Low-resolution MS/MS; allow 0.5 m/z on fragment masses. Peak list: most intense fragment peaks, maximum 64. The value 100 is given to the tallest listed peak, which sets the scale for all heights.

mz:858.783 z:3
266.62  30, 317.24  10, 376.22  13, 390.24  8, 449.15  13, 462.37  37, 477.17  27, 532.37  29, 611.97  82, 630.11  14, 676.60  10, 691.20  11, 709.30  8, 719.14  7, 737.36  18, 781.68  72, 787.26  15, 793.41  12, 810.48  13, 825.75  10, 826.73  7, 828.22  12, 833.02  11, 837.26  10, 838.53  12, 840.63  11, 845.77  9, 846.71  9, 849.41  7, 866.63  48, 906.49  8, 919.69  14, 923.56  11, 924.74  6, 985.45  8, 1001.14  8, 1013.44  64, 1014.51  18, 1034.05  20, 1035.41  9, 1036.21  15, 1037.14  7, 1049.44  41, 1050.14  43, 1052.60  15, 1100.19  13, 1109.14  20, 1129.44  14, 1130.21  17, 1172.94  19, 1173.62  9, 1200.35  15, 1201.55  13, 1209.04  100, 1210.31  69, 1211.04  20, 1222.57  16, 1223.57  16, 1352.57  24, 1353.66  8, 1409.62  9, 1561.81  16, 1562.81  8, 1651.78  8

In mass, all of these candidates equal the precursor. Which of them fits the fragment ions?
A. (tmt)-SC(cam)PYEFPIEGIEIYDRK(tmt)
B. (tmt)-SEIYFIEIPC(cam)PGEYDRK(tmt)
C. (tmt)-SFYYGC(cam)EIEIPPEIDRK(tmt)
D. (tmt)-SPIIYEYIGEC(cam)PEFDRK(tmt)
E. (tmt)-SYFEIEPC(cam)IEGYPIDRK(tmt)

Candidate A, (tmt)-SC(cam)PYEFPIEGIEIYDRK(tmt).

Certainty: 99%
Fragment annotation: y2++ at 266.62, b1+ at 317.24, y1+ at 376.22, a2+ at 449.15, y5++ at 462.37, b2+ at 477.17, y2+ at 532.37, y8++ at 611.97, y9++ or b9++ at 676.60, a4+ at 709.30, b4+ at 737.36, y11++ at 781.68, y4-NH3+ at 793.41, y4+ at 810.48, b5-NH3+ at 849.41, y5-NH3+ at 906.49, y13++ at 919.69, y5+ at 923.56, y5+ iso1 at 924.74, a6+ at 985.45, y14++ at 1001.14, b6+ at 1013.44, b6+ iso1 at 1014.51, y15++ at 1049.44, y6+ at 1052.60, b16++ at 1100.19, y16++ at 1129.44, y8+ at 1222.57, b9+ at 1352.57, b9+ iso1 at 1353.66, b10+ at 1409.62, y11+ at 1561.81, y11+ iso1 at 1562.81, b12+ at 1651.78